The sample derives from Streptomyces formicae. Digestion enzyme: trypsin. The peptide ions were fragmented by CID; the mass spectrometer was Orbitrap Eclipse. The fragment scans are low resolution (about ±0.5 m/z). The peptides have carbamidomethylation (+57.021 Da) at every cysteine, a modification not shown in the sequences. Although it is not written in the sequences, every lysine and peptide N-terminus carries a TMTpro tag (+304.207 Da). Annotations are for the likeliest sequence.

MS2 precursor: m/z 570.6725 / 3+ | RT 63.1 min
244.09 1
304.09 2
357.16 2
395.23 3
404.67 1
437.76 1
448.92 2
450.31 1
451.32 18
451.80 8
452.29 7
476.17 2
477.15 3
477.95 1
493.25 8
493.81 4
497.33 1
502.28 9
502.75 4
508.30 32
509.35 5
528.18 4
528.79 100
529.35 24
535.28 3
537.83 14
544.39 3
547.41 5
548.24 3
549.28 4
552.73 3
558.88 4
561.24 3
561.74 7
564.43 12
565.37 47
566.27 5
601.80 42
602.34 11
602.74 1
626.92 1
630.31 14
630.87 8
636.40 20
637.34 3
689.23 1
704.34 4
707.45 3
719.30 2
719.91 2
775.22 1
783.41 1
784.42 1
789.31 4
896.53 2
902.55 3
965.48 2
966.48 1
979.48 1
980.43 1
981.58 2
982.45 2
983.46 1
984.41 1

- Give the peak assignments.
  {"528.79": "b_8-H2O++", "565.37": "y_3", "601.80": "b_10++", "508.30": "y_2", "636.40": "y_4", "451.32": "y_1", "630.31": "b_11++", "537.83": "b_8++", "564.43": "b_9-H2O++", "502.28": "b_7++", "493.25": "b_7-H2O++", "451.80": "b_6++", "566.27": "y_3 isotope", "509.35": "y_2 isotope", "547.41": "y_3-H2O", "789.31": "b_5", "707.45": "y_5", "637.34": "y_4 isotope", "902.55": "b_6"}

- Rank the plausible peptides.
  DAVAQITAAGGK
Match confidence: 99%
Other candidates: nothing close

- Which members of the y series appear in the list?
  y1, y2, y3, y4 and y5.

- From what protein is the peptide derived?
  3-oxoacyl-[acyl-carrier protein] reductase (KY5_1080c, A0A291Q3K5), residues 45 to 56.

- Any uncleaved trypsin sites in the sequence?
  The peptide contains none.

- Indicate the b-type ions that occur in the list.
  b5, b6, b7, b8, b10 and b11.